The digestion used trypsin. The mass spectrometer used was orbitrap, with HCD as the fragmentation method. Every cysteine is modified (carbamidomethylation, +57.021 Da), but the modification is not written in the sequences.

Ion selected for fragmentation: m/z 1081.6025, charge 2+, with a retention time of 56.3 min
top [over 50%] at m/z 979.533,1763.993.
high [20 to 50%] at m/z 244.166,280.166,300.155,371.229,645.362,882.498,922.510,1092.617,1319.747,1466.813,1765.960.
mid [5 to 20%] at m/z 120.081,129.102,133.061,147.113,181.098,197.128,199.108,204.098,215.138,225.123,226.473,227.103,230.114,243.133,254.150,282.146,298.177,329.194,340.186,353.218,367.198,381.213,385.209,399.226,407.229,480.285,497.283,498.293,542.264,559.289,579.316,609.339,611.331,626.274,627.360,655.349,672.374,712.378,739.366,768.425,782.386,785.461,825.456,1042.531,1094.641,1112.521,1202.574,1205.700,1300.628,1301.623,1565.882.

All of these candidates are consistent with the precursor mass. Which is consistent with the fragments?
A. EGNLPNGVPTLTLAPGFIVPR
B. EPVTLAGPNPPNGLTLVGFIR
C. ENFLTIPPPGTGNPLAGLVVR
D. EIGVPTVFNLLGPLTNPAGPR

Candidate D: EIGVPTVFNLLGPLTNPAGPR. The counts of b and y ions that match are 1 for A, 2 for B, 0 for C and 17 for D.

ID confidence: 99%
Interpreted peaks: 120.08 (immonium F) | 181.10 (int. PT-18) | 197.13 (int. VP) | 199.11 (int. PT) | 215.14 (a2) | 225.12 (b2-18) | 243.13 (b2) | 254.15 (int. GVP) | 280.17 (int. VPT-18) | 282.15 (b3-18) | 298.18 (int. VPT) | 300.16 (b3) | 329.19 (y3) | 371.23 (a4) | 381.21 (b4-18) | 399.23 (b4) | 497.28 (y5) | 559.29 (int. PTVFN) | 579.32 (b6-18) | 611.33 (y6) | 672.37 (int. PTVFNL) | 712.38 (y7) | 825.46 (y8) | 882.50 (y17^2) | 922.51 (y9) | 979.53 (y10) | 1092.62 (y11) | 1205.70 (y12) | 1319.75 (y13) | 1466.81 (y14) | 1565.88 (y15) | 1763.99 (y17)